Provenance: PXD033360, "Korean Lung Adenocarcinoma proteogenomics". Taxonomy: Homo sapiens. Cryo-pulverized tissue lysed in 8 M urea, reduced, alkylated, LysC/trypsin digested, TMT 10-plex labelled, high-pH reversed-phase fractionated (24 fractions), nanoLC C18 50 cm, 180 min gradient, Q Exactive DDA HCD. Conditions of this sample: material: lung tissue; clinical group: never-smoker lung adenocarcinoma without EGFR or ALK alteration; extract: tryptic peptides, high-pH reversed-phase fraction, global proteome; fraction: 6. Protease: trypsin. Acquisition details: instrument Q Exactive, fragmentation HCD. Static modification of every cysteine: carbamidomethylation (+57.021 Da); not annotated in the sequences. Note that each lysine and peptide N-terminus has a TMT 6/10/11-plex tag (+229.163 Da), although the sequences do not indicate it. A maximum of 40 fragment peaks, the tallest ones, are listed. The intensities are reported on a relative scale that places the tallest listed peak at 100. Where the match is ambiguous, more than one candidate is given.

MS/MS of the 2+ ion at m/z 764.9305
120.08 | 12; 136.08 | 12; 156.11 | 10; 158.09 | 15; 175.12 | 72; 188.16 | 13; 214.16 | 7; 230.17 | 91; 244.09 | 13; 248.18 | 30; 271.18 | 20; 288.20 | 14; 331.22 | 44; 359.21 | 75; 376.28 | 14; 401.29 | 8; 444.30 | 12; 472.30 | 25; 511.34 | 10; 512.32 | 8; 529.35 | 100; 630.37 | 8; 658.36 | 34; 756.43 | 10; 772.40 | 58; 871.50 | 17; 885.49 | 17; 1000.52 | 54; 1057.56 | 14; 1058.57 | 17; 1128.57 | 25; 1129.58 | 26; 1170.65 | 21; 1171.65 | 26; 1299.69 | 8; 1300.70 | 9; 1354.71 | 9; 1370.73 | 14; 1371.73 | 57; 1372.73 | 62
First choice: ELGENLDQILR (0.99)
Modifications: only the fixed ones | Molecular formula: C63[13C]4H114N17[15N]O22 | Error: +0.3 ppm | Backbone bonds with an ion: 9 of 10 | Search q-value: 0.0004 | From protein: Importin-9 (IPO9, Q96P70) | Location: 777-787 | Observed mass: 1527.846 Da | Order not shown by the fragments: G3-E4
Peak annotations: y1-NH3 158.09, y1 175.12, whole tag 230.17, int. EN 244.09, y2-NH3 271.18, y2 288.20, a1 331.22, b1 359.21, y3 401.29, a2 444.30, b2 472.30, y4-H2O 511.34, y4-NH3 512.32, y4 529.35, a4 630.37, b4 658.36, b5 772.40, y7 871.50, b6 885.49, b7 1000.52, y9 1057.56, y9 isotope 1058.57, b8 1128.57, b8 isotope 1129.58, y10 1170.65, y10 isotope 1171.65